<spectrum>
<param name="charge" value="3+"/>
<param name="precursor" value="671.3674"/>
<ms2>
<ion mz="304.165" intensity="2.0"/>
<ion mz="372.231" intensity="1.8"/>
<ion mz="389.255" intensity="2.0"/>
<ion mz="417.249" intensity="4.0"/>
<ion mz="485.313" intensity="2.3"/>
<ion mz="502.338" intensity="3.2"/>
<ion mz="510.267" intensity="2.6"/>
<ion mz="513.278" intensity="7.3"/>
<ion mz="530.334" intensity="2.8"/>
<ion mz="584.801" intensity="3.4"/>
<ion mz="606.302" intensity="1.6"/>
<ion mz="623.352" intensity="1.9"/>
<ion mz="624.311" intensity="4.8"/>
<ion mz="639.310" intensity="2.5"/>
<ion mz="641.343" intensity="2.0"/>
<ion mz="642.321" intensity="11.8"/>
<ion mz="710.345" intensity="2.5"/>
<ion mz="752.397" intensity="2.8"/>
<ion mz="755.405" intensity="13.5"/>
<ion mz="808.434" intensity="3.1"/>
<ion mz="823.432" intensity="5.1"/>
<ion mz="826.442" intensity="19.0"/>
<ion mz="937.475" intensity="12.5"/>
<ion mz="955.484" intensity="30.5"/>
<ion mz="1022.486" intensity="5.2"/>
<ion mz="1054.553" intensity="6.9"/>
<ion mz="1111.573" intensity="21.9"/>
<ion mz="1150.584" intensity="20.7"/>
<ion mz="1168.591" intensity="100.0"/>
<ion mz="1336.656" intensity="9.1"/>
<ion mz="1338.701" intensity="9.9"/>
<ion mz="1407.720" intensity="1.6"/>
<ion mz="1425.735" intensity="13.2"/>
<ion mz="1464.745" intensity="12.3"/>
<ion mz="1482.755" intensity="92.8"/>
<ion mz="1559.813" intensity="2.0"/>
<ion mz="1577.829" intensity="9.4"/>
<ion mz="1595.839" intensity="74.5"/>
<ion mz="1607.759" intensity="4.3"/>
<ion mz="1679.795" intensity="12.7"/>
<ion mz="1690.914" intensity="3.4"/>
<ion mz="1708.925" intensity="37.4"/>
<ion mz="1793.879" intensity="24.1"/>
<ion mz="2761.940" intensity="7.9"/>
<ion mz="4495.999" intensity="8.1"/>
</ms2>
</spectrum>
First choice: FGVIIGSGIGGVEAIETQHK
Confidence: 99%
Calculated mass: 2011.0738 Da
Explained intensity: 84%
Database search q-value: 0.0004
Protein match: 3-oxoacyl-[acyl-carrier-protein] synthase 2 (fabF, Q18B43)
Location: 100-119
Species: Clostridioides difficile
Neutral mass: 2011.080 Da
Order not fixed by the main ion series: F1-V3, T17-K20
Fragment annotation:
- 1168.59: y11
- 1482.76: y15
- 1595.84: y16
- 1708.93: y17
- 955.48: y8
- 1111.57: y10
- 1150.58: y11-H2O
- 826.44: y7
- 755.41: y6
- 1425.74: y14
- 937.48: y8-H2O
- 1464.75: y15-H2O
- 642.32: y5
- 1338.70: y13
- 1577.83: y16-H2O
- 513.28: y4
- 1054.55: y9
- 624.31: y5-H2O
- 417.25: b4
- 1690.91: y17-H2O
- 584.80: y11++
- 502.34: a5
- 808.43: y7-H2O
- 530.33: b5
- 641.34: y12++
- 304.17: b3
- 389.26: a4
- 1407.72: y14-H2O

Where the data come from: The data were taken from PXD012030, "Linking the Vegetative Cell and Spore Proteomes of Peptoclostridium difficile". This sample is of Clostridioides difficile 630 origin. Sample conditions: strain: 630; method: 15N metabolic labelling; ZIC-HILIC fractionation; nanoLC FT-ICR MS/MS. The peptides come from proteins digested with trypsin.